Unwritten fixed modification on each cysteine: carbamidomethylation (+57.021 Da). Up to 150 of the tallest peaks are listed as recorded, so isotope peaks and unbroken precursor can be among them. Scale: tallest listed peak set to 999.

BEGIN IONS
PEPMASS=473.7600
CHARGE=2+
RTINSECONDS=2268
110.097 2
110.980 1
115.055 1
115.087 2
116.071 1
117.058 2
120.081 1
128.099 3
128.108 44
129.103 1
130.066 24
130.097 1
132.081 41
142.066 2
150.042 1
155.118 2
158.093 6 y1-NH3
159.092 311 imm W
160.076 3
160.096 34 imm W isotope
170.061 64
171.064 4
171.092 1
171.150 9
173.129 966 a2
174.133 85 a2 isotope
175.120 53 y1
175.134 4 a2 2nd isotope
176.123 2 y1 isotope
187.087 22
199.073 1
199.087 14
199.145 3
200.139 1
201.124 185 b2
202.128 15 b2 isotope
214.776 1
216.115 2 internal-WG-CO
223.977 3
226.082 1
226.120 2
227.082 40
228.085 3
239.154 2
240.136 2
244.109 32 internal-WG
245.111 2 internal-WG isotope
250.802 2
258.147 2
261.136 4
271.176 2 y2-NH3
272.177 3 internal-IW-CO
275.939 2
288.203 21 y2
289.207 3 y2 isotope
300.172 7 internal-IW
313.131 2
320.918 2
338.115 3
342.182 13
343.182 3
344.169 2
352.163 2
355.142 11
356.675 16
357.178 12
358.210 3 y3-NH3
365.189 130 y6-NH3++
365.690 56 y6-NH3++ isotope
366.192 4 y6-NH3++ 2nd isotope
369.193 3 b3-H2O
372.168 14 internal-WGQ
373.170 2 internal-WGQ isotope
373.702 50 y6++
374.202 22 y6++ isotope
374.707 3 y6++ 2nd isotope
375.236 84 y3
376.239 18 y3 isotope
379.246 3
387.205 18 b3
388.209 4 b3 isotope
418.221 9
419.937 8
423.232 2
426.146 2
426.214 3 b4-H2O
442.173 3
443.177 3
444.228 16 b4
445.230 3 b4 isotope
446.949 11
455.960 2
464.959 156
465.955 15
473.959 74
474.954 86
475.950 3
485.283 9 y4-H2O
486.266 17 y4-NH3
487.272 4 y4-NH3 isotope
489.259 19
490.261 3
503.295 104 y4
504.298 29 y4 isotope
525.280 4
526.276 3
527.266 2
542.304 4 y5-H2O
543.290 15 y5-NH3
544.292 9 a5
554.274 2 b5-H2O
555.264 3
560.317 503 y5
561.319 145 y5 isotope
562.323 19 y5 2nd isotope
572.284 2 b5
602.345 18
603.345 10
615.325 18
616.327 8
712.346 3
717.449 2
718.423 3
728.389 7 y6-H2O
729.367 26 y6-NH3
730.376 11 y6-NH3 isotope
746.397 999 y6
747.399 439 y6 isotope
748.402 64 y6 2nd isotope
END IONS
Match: SIWGQSLR
Match confidence: almost certain
Competing matches: none
Modifications: none
Theoretical neutral mass: 945.5032 Da
Precursor error: +2.4 ppm
Bond coverage: 6 of 7
Protein match: Ribosome assembly protein METTL17, mitochondrial (METTL17, Q9H7H0)
Species: Homo sapiens

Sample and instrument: The sample was sourced from Homo sapiens. Fragmentation was done with HCD.